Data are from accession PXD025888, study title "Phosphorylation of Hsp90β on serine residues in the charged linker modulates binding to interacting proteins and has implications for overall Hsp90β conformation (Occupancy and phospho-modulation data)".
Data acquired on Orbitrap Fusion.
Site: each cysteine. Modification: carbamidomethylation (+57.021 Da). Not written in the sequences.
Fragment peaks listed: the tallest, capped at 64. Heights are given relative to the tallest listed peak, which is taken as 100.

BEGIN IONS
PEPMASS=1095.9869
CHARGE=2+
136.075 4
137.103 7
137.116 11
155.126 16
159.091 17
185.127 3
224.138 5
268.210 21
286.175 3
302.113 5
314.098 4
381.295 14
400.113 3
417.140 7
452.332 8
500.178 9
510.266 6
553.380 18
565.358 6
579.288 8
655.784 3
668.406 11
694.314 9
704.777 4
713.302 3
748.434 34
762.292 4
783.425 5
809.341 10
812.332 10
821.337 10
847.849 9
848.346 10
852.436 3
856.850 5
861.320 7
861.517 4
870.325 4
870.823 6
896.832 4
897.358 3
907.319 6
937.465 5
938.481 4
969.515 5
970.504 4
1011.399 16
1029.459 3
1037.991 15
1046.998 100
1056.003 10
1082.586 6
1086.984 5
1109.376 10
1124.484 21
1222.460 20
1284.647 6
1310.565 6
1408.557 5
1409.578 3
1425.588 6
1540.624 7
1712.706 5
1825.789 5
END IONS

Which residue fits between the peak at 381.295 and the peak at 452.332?
Taking the difference yields 71.037, in agreement with alanine (A), residue mass 71.037.

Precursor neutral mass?
Taking the proton mass 1.00728 off the m/z and then multiplying by 2 gives 2189.959 Da.

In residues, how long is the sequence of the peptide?
The peptide has 19 residues.

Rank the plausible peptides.
  R[+10.0083]GTGQS[+79.9663]DDSDIWDDTALIK[+8.0142] (98%)

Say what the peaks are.
  1046.998 precursor-H3PO4 2+
  268.210 y2
  1124.484 b11-H3PO4
  1222.460 b11
  553.380 y5
  159.091 imm(W)
  1011.399 b10-H3PO4
  155.126 y1
  381.295 y3
  668.406 y6
  137.116 y1-H2O
  821.337 b15-H3PO4 2+
  1109.376 b10
  809.341 b8-H3PO4
  694.314 b7-H3PO4
  579.288 b6-H3PO4
  452.332 y4
  861.320 b15-H2O 2+
  1540.624 b14-H3PO4
  417.140 int WDD
  1425.588 b13-H3PO4
  907.319 b8
  1310.565 b12-H3PO4
  1284.647 y11
  510.266 b5
  870.823 b15 2+ 13C
  1082.586 y9
  783.425 y7
  969.515 y8
  302.113 int WD
  856.850 b16-H3PO4 2+
  224.138 b2
  1086.984 precursor-H2O 2+
  1712.706 b16-H3PO4
  1825.789 b17-H3PO4
  870.325 b15 2+
  970.504 y8 13C
  762.292 b13 2+
  704.777 b12 2+
  896.832 b16-H2O 2+
  655.784 b12-H3PO4 2+
  713.302 b13-H3PO4 2+
  286.175 int TAL
  185.127 int AL